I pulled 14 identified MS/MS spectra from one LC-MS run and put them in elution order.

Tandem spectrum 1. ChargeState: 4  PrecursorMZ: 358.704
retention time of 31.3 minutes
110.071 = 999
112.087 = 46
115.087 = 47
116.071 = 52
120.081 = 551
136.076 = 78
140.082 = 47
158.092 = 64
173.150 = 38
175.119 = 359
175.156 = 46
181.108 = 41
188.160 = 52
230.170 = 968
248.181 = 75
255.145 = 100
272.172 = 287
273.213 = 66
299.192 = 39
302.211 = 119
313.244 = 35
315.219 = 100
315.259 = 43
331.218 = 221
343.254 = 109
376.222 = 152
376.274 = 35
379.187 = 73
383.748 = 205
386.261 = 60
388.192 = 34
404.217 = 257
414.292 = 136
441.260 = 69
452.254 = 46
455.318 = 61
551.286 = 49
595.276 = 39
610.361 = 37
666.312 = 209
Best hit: [+229.1629]-C[+71.0371]FDHK[+229.1629]PR
Match probability: 90%
Observed mass: 1430.787 Da
Ions assigned: 110.071: imm(H) | 112.087: imm(R-NH3) | 120.081: imm(F) | 158.092: y1-NH3 | 175.119: y1 | 230.170: intact tag | 255.145: y2-NH3 | 272.172: y2 | 315.219: y3²⁺ | 376.222: a1 | 383.748: y4²⁺ | 404.217: b1 | 441.260: y5²⁺ | 455.318: K[+229.1629]P internal | 551.286: b2 | 666.312: b3

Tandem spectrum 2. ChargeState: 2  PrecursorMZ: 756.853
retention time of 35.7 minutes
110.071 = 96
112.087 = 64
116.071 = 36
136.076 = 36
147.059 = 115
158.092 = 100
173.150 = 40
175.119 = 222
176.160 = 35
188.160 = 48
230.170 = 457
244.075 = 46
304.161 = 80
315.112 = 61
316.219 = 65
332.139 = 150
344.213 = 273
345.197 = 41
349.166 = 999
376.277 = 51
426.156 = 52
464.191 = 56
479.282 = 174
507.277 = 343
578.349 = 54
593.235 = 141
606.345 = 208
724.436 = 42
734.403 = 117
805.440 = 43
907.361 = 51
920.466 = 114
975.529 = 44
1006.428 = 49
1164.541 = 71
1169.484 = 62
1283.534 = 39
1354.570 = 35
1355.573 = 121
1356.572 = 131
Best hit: [+229.1629]-NYVQADEDC[+71.0371]R
Match probability: 90%
Observed mass: 1511.691 Da
Ions assigned: 112.087: imm(R-NH3) | 136.076: imm(Y) | 158.092: y1-NH3 | 175.119: y1 | 230.170: intact tag | 316.219: a1 | 332.139: y2-NH3 | 344.213: b1 | 349.166: y2 | 464.191: y3 | 479.282: a2 | 507.277: b2 | 578.349: a3 | 593.235: y4 | 606.345: b3 | 734.403: b4 | 805.440: b5 | 907.361: y7 | 920.466: b6 | 1006.428: y8 | 1164.541: b8 | 1169.484: y9

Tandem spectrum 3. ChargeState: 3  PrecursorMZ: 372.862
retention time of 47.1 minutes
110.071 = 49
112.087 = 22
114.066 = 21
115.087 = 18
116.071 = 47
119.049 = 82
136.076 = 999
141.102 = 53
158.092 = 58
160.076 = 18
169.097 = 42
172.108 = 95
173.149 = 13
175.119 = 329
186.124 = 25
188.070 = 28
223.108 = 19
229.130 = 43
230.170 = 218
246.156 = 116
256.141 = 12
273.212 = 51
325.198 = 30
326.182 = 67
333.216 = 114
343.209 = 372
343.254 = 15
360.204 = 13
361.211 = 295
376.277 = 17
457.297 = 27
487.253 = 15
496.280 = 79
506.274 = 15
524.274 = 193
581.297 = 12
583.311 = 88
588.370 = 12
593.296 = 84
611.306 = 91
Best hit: [+229.1629]-MYSYPAR
Match probability: 99%
Modifications: a TMT 6/10/11-plex tag on the N-terminus | Formula: C48[13C]4H78N11[15N]O13S | Share of listed intensity explained: 85% | Observed mass: 1115.564 Da
Ions assigned: 112.087: imm(R-NH3) | 136.076: imm(Y) | 141.102: PA-CO internal | 158.092: y1-NH3 | 169.097: PA internal | 172.108: y3²⁺ | 175.119: y1 | 229.130: y2-NH3 | 230.170: intact tag | 246.156: y2 | 325.198: y3-H2O | 326.182: y3-NH3 | 333.216: a1 | 343.209: y3 | 361.211: b1 | 496.280: a2 | 506.274: y4 | 524.274: b2 | 583.311: a3 | 611.306: b3

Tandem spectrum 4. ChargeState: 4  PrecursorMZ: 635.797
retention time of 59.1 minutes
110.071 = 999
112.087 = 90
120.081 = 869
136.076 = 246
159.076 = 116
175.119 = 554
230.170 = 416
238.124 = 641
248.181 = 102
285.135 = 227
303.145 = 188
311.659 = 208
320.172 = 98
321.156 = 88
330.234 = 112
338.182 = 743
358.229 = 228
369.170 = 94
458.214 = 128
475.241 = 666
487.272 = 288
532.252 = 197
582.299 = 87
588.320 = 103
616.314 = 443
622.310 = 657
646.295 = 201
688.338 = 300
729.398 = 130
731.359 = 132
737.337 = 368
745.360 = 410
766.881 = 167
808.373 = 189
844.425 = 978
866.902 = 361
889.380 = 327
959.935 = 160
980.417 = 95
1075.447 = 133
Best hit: [+229.1629]-QEEIDYRPDGGAGDADFHYR
Match probability: 99%
Modifications: a TMT 6/10/11-plex tag on the N-terminus | Formula: C107[13C]4H159N30[15N]O38 | Share of listed intensity explained: 91% | Observed mass: 2539.159 Da
Ions assigned: 110.071: imm(H) | 112.087: imm(R-NH3) | 120.081: imm(F) | 136.076: imm(Y) | 175.119: y1 | 230.170: intact tag | 238.124: y3²⁺ | 285.135: FH internal | 303.145: y4-NH3²⁺ | 311.659: y4²⁺ | 320.172: y2-H2O | 321.156: y2-NH3 | 330.234: a1 | 338.182: y2 | 358.229: b1 | 369.170: y5²⁺ | 458.214: y3-NH3 | 475.241: y3 | 487.272: b2 | 532.252: DYRP internal | 582.299: b7²⁺ | 588.320: a3 | 616.314: b3 | 622.310: y4 | 688.338: b9²⁺ | 729.398: b4 | 737.337: y5 | 745.360: b11²⁺ | 808.373: y6 | 844.425: b5 | 866.902: b14²⁺ | 959.935: b16²⁺ | 980.417: y8

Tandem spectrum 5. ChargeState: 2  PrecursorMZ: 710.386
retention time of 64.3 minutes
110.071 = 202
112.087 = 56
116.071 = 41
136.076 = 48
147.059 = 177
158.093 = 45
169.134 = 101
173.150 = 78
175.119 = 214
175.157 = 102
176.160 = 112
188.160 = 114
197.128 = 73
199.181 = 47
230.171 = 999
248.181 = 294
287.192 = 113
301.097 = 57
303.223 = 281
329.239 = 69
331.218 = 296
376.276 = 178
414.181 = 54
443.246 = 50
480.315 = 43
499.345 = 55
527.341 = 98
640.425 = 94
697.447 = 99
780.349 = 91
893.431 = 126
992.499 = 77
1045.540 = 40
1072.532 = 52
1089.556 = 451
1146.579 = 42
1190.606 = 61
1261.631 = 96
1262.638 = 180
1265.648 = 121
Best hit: [+229.1629]-TPVLGC[+71.0371]C[+71.0371]ISR
Match probability: 90%
Observed mass: 1418.757 Da
Ions assigned: 112.087: imm(R-NH3) | 158.093: y1-NH3 | 175.119: y1 | 230.171: intact tag | 303.223: a1 | 331.218: b1 | 499.345: a3 | 527.341: b3 | 640.425: b4 | 697.447: b5 | 780.349: y6 | 893.431: y7 | 992.499: y8 | 1045.540: b7 | 1072.532: y9-NH3 | 1089.556: y9

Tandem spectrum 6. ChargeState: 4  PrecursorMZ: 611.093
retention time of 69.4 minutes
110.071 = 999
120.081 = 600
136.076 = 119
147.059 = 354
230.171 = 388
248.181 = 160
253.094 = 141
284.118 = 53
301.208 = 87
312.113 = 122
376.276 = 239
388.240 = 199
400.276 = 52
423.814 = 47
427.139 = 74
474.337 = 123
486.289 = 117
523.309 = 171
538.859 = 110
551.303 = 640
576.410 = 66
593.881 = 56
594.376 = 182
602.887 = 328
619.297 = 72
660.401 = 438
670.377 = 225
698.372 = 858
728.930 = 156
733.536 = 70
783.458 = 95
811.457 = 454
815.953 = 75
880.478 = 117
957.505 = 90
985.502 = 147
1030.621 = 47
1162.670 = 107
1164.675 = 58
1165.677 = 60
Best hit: [+229.1629]-ASYFIC[+71.0371]HDQETIK[+229.1629]K[+229.1629]
Match probability: 90%
Observed mass: 2440.343 Da
Ions assigned: 110.071: imm(H) | 120.081: imm(F) | 136.076: imm(Y) | 230.171: intact tag | 253.094: HD internal | 284.118: C[+71.0371]H-CO internal | 301.208: b1 | 312.113: C[+71.0371]H internal | 376.276: y1 | 388.240: b2 | 423.814: y3²⁺ | 427.139: C[+71.0371]HD internal | 474.337: y4²⁺ | 486.289: y8³⁺ | 523.309: a3 | 538.859: y5²⁺ | 551.303: b3 | 593.881: y6-H2O²⁺ | 594.376: y6-NH3²⁺ | 602.887: y6²⁺ | 619.297: b8²⁺ | 660.401: y7²⁺ | 670.377: a4 | 698.372: b4 | 728.930: y8²⁺ | 733.536: y2 | 783.458: a5 | 811.457: b5 | 815.953: y9²⁺ | 957.505: a6 | 985.502: b6

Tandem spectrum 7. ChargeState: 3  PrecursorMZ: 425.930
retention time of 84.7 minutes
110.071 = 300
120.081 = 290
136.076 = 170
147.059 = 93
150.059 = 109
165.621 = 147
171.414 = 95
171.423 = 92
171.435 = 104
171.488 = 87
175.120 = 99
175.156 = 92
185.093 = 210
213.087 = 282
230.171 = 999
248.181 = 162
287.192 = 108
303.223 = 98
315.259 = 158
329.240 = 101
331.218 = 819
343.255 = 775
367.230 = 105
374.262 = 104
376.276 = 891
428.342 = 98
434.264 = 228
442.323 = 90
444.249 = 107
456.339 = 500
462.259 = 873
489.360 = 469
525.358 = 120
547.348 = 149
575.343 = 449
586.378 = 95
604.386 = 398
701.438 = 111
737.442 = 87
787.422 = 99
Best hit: [+229.1629]-TMLPDLK[+229.1629]
Match probability: 99%
Modifications: a TMT 6/10/11-plex tag on the N-terminus and a TMT 6/10/11-plex tag on K7 | Formula: C52[13C]8H104N10[15N]2O15S | Share of listed intensity explained: 61% | Observed mass: 1274.768 Da
Ions assigned: 185.093: PD-CO internal | 213.087: PD internal | 230.171: intact tag | 303.223: a1 | 331.218: b1 | 376.276: y1 | 434.264: a2 | 444.249: b2-H2O | 462.259: b2 | 489.360: y2 | 547.348: a3 | 575.343: b3 | 586.378: y3-H2O | 604.386: y3 | 701.438: y4 | 787.422: b5

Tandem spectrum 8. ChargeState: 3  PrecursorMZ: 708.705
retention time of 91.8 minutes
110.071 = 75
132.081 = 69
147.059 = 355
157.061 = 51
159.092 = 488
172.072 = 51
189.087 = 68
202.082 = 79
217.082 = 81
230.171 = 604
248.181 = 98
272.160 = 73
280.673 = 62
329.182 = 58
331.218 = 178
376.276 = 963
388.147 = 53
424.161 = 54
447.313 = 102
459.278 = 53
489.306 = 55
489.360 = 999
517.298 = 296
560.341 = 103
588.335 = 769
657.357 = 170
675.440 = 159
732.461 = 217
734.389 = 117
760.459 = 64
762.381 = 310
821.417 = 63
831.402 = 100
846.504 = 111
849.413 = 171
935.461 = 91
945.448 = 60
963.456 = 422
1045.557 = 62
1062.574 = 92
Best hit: [+229.1629]-TWAC[+71.0371]SNVSENGWLK[+229.1629]
Match probability: 90%
Observed mass: 2123.093 Da
Ions assigned: 159.092: imm(W) | 172.072: NG internal | 189.087: SE-CO internal | 202.082: SN internal | 217.082: SE internal | 230.171: intact tag | 331.218: b1 | 376.276: y1 | 388.147: SENG internal | 489.306: a2 | 489.360: y2 | 517.298: b2 | 560.341: a3 | 588.335: b3 | 675.440: y3 | 732.461: y4 | 734.389: a4 | 762.381: b4 | 821.417: a5 | 831.402: b5-H2O | 846.504: y5 | 849.413: b5 | 935.461: a6 | 945.448: b6-H2O | 963.456: b6 | 1045.557: y7-NH3 | 1062.574: y7

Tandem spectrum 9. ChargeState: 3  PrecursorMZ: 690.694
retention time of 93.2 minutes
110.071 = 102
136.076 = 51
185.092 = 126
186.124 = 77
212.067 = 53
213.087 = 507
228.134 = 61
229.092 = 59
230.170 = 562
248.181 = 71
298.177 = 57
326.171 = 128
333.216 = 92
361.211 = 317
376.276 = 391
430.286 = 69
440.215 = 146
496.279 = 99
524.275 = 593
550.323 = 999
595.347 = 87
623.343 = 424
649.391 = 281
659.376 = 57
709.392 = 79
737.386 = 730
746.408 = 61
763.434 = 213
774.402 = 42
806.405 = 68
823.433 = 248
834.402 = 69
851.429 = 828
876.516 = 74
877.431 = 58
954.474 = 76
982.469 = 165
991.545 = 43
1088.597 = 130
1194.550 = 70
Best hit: [+229.1629]-MYVNNMPDLNVC[+71.0371]K[+229.1629]
Match probability: 90%
Observed mass: 2069.060 Da
Ions assigned: 136.076: imm(Y) | 185.092: PD-CO internal | 213.087: PD internal | 228.134: LN internal | 229.092: NN internal | 230.170: intact tag | 326.171: PDL internal | 333.216: a1 | 361.211: b1 | 376.276: y1 | 440.215: PDLN internal | 496.279: y6²⁺ | 524.275: b2 | 550.323: y2 | 595.347: a3 | 623.343: b3 | 649.391: y3 | 709.392: a4 | 737.386: b4 | 746.408: y4-NH3 | 763.434: y4 | 823.433: a5 | 834.402: b5-NH3 | 851.429: b5 | 876.516: y5 | 954.474: a6 | 982.469: b6 | 991.545: y6 | 1088.597: y7 | 1194.550: b8

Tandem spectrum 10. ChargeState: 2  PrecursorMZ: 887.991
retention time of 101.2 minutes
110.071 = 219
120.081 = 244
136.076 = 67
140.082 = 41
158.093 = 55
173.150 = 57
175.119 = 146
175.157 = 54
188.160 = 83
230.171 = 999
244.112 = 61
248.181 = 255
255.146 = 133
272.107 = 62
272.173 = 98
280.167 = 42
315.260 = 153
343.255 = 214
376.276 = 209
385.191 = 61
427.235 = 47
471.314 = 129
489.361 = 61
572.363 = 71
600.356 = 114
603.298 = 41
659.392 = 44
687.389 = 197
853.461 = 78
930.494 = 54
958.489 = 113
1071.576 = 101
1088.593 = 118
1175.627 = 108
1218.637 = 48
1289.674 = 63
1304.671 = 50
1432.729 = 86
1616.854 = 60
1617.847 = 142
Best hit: [+229.1629]-LQESPC[+71.0371]IFALTPR
Match probability: 90%
Observed mass: 1773.967 Da
Ions assigned: 120.081: imm(F) | 158.093: y1-NH3 | 175.119: y1 | 230.171: intact tag | 244.112: PC[+71.0371]-CO internal | 255.146: y2-NH3 | 272.107: PC[+71.0371] internal | 272.173: y2 | 315.260: a1 | 343.255: b1 | 385.191: PC[+71.0371]I internal | 471.314: b2 | 572.363: a3 | 600.356: b3 | 603.298: PC[+71.0371]IFA internal | 659.392: a4 | 687.389: b4 | 930.494: a6 | 958.489: b6 | 1071.576: b7 | 1088.593: y9 | 1175.627: y10 | 1218.637: b8 | 1289.674: b9 | 1304.671: y11 | 1432.729: y12

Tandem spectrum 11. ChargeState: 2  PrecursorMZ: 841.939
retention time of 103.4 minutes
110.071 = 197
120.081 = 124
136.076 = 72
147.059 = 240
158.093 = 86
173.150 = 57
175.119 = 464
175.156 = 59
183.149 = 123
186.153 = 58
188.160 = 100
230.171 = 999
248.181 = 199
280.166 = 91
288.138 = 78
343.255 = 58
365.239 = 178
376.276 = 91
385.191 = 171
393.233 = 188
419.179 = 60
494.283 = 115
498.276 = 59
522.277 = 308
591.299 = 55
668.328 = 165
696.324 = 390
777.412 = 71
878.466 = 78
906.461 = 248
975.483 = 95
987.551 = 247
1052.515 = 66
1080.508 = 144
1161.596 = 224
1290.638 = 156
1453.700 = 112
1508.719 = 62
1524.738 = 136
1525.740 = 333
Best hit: [+229.1629]-YEC[+71.0371]PIC[+71.0371]LMALR
Match probability: 90%
Observed mass: 1681.863 Da
Ions assigned: 136.076: imm(Y) | 158.093: y1-NH3 | 175.119: y1 | 230.171: intact tag | 288.138: IC[+71.0371] internal | 365.239: a1 | 385.191: C[+71.0371]PI internal | 393.233: b1 | 419.179: C[+71.0371]LM internal | 494.283: y8²⁺ | 498.276: PIC[+71.0371]L internal | 522.277: b2 | 668.328: a3 | 696.324: b3 | 777.412: y6 | 878.466: a5 | 906.461: b5 | 987.551: y8 | 1052.515: a6 | 1080.508: b6 | 1161.596: y9 | 1290.638: y10

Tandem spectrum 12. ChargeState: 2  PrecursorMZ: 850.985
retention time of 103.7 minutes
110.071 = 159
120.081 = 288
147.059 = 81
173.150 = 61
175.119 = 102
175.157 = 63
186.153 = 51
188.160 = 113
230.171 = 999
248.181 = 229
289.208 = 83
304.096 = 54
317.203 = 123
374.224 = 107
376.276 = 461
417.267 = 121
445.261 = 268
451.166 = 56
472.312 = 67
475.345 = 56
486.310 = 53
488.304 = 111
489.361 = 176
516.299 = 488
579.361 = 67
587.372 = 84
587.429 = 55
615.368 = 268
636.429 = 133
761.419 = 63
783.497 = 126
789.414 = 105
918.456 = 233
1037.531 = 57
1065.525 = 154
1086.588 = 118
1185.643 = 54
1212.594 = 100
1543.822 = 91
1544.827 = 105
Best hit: [+229.1629]-SGAAVC[+71.0371]EFFLK[+229.1629]
Match probability: 90%
Observed mass: 1699.955 Da
Ions assigned: 120.081: imm(F) | 230.171: intact tag | 289.208: a1 | 304.096: C[+71.0371]E internal | 317.203: b1 | 374.224: b2 | 376.276: y1 | 417.267: a3 | 445.261: b3 | 451.166: C[+71.0371]EF internal | 488.304: a4 | 489.361: y2 | 516.299: b4 | 587.372: a5 | 615.368: b5 | 636.429: y3 | 761.419: a6 | 783.497: y4 | 789.414: b6 | 918.456: b7 | 1037.531: a8 | 1065.525: b8 | 1086.588: y6 | 1212.594: b9

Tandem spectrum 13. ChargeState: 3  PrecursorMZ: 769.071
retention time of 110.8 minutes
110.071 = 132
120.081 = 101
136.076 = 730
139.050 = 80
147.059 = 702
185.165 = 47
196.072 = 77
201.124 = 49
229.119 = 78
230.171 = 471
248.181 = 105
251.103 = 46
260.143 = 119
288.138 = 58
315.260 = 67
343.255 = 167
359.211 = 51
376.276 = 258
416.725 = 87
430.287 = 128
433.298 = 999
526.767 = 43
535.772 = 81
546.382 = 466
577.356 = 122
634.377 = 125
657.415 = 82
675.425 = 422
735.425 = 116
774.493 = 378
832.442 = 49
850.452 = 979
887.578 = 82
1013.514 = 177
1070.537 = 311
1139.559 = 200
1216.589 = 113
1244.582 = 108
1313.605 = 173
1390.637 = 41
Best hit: [+229.1629]-ISFGTDYGC[+71.0371]C[+71.0371]IVELGK[+229.1629]
Match probability: 90%
Observed mass: 2304.191 Da
Ions assigned: 120.081: imm(F) | 136.076: imm(Y) | 201.124: VE-CO internal | 229.119: VE internal | 230.171: intact tag | 260.143: C[+71.0371]I-CO internal | 288.138: C[+71.0371]I internal | 315.260: a1 | 343.255: b1 | 376.276: y1 | 430.287: b2 | 433.298: y2 | 546.382: y3 | 577.356: b3 | 634.377: b4 | 657.415: y4-H2O | 675.425: y4 | 735.425: b5 | 774.493: y5 | 832.442: b6-H2O | 850.452: b6 | 887.578: y6 | 1013.514: b7 | 1070.537: b8 | 1216.589: a9 | 1244.582: b9

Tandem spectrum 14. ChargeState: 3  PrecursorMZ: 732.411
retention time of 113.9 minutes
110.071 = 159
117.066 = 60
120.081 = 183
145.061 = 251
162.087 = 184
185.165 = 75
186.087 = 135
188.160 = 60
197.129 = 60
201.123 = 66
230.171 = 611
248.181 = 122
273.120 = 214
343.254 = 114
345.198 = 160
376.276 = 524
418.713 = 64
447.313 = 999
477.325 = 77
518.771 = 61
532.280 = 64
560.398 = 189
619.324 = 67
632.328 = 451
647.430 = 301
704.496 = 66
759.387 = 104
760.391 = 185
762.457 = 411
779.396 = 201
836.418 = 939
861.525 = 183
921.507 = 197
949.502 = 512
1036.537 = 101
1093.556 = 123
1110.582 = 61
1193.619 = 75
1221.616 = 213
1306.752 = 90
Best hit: [+229.1629]-LC[+71.0371]DFGISGQLVDSIAK[+229.1629]
Match probability: 90%
Observed mass: 2194.211 Da
Ions assigned: 117.066: SG-CO internal | 120.081: imm(F) | 145.061: SG internal | 186.087: GQ internal | 201.123: IS internal | 230.171: intact tag | 273.120: SGQ internal | 343.254: b1 | 376.276: y1 | 447.313: y2 | 560.398: y3 | 632.328: b3 | 647.430: y4 | 762.457: y5 | 779.396: b4 | 836.418: b5 | 861.525: y6 | 921.507: a6 | 949.502: b6 | 1036.537: b7 | 1093.556: b8 | 1193.619: a9 | 1221.616: b9

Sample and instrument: The sample is from Homo sapiens. The peptides come from proteins digested with trypsin. Spectra from LTQ Orbitrap, fragmentation method HCD.